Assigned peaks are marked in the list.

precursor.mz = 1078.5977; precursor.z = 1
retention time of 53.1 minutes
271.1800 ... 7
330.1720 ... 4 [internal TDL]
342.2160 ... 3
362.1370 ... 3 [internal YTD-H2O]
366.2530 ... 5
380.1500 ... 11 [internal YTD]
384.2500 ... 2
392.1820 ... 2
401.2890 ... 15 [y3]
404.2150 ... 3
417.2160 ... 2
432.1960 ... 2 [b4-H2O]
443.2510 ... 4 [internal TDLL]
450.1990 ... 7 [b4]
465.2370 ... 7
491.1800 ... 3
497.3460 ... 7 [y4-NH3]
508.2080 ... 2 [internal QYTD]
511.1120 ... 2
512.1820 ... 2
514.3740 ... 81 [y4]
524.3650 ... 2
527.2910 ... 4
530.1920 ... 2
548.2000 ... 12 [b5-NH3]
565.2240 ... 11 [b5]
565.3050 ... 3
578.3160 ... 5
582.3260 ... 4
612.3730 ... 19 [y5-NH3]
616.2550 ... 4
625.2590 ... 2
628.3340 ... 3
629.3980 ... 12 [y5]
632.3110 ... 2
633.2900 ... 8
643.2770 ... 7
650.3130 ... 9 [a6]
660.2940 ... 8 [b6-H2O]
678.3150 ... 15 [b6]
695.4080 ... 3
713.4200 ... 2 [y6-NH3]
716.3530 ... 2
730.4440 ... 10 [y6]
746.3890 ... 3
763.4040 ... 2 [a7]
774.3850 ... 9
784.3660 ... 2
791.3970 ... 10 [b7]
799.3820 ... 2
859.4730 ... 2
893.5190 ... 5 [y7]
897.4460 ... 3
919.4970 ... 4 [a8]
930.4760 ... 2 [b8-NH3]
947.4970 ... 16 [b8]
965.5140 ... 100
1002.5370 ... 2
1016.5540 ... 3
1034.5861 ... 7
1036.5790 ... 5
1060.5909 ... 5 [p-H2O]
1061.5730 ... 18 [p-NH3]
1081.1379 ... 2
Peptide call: GQYTDLLRL [99%]
PTMs: none; Precursor error: +7.9 ppm; Matched intensity: 57%; Bond coverage: 7 of 8; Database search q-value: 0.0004; Protein match: Serine/threonine-protein phosphatase PP1-beta catalytic subunit (PPP1CB, P62140); Residues: 66-74; Neutral mass: 1077.590 Da

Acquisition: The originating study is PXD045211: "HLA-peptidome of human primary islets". Sample: Homo sapiens. The study asks how interferon-alpha changes the HLA class I peptide repertoire presented by pancreatic beta cells, relevant to type 1 diabetes. This dataset holds the validation arm: HLA-I-bound peptides eluted from untreated primary human islet preparations from two non-diabetic donors, each injected twice. Experimental condition: material: pancreatic islets; clinical group: non-diabetic donor; treatment: none (untreated); extract: HLA class I-bound peptides (W6/32 immunoprecipitation). The samples were not digested with a protease. Instrument | timsTOF SCP.